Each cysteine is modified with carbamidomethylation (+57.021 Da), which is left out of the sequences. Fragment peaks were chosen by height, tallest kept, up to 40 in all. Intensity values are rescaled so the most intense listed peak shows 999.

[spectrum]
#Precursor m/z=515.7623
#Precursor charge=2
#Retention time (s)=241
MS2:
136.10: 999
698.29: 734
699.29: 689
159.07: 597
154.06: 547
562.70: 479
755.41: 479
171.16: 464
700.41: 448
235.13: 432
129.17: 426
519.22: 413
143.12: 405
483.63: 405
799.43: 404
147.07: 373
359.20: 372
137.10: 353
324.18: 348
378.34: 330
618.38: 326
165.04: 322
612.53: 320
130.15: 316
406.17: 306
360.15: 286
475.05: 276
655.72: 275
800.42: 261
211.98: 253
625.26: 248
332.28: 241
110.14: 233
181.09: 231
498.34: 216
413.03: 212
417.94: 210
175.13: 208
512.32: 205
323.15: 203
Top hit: M(+15.99)QHVICVK
Certainty: firm
Modified residues: oxidation on M1; Chemical formula: C43H75N13O12S2; Precursor error: +0.1 ppm; Explained intensity: 21%; Bonds covered: 5 of 7; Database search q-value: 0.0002; Neutral mass: 1029.510 Da; Residues whose order the peaks leave open: M1-Q2, C6-V7
Peaks accounted for: 110.14 = imm. H, 147.07 = y1, 378.34 = y6^2, 406.17 = y3, 413.03 = b3, 512.32 = b4, 519.22 = y4, 618.38 = y5, 625.26 = b5, 755.41 = y6

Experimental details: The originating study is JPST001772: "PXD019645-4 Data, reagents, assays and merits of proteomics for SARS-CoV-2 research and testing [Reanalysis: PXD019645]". Spectral libraries for DIA and PRM assays of viral proteins were also generated. Proteins were digested with trypsin. Instrument | Orbitrap Fusion Lumos. Fragments were measured at unit resolution, so match them within 0.5 m/z.